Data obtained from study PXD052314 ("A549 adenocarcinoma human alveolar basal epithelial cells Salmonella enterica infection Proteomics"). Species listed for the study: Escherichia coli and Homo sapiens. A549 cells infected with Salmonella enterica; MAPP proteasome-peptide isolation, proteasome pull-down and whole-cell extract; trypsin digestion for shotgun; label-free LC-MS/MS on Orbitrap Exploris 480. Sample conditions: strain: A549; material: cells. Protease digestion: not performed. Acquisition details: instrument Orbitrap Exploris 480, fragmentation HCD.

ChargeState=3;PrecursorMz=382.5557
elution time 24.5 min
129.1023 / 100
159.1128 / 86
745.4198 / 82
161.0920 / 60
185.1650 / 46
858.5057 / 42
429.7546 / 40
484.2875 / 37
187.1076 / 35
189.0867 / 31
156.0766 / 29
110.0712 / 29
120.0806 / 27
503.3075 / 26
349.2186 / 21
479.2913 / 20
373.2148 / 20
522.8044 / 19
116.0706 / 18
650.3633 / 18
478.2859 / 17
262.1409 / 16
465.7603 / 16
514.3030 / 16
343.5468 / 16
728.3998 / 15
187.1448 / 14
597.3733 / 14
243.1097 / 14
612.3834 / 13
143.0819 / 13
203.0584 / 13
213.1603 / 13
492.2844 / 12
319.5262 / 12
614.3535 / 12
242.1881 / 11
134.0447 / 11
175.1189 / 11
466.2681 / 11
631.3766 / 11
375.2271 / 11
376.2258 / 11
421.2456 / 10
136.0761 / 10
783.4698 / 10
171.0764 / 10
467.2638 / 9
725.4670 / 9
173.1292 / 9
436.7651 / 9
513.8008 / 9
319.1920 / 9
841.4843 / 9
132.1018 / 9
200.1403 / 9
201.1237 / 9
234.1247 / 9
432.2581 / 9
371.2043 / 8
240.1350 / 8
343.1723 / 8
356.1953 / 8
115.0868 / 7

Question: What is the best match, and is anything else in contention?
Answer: {"TSVINQKLKD": "very high"}

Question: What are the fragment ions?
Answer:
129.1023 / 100 ?
159.1128 / 86 ?
745.4198 / 82 y6
161.0920 / 60 a2
185.1650 / 46 ?
858.5057 / 42 y7
429.7546 / 40 y7 2+
484.2875 / 37 int. INQK
187.1076 / 35 ?
189.0867 / 31 b2
156.0766 / 29 ?
110.0712 / 29 ?
120.0806 / 27 ?
503.3075 / 26 ?
349.2186 / 21 ?
479.2913 / 20 y8 2+
373.2148 / 20 y6 2+
522.8044 / 19 y9 2+
116.0706 / 18 ?
650.3633 / 18 ?
478.2859 / 17 ?
262.1409 / 16 y2
465.7603 / 16 ?
514.3030 / 16 ?
343.5468 / 16 ?
728.3998 / 15 y6-NH3
187.1448 / 14 ?
597.3733 / 14 ?
243.1097 / 14 ?
612.3834 / 13 ?
143.0819 / 13 ?
203.0584 / 13 ?
213.1603 / 13 ?
492.2844 / 12 ?
319.5262 / 12 ?
614.3535 / 12 y5-NH3
242.1881 / 11 ?
134.0447 / 11 y1
175.1189 / 11 ?
466.2681 / 11 ?
631.3766 / 11 y5
375.2271 / 11 y3
376.2258 / 11 ?
421.2456 / 10 y7-NH3 2+
136.0761 / 10 ?
783.4698 / 10 ?
171.0764 / 10 b2-H2O
467.2638 / 9 ?
725.4670 / 9 ?
173.1292 / 9 ?
436.7651 / 9 ?
513.8008 / 9 y9-H2O 2+
319.1920 / 9 ?
841.4843 / 9 y7-NH3
132.1018 / 9 ?
200.1403 / 9 ?
201.1237 / 9 ?
234.1247 / 9 ?
432.2581 / 9 ?
371.2043 / 8 int. NQK
240.1350 / 8 ?
343.1723 / 8 ?
356.1953 / 8 int. INQ
115.0868 / 7 ?

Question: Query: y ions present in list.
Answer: y1, y2, y3, y5, y6, y7, y8 and y9.

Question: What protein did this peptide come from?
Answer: L-lactate dehydrogenase B chain (LDHB, P07195, Homo sapiens), residues 302 to 311.

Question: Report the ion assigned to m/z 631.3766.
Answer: Peak at m/z 631.3766, assigned y5: the last 5 residues (QKLKD), charge 1+.

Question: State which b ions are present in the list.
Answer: b2.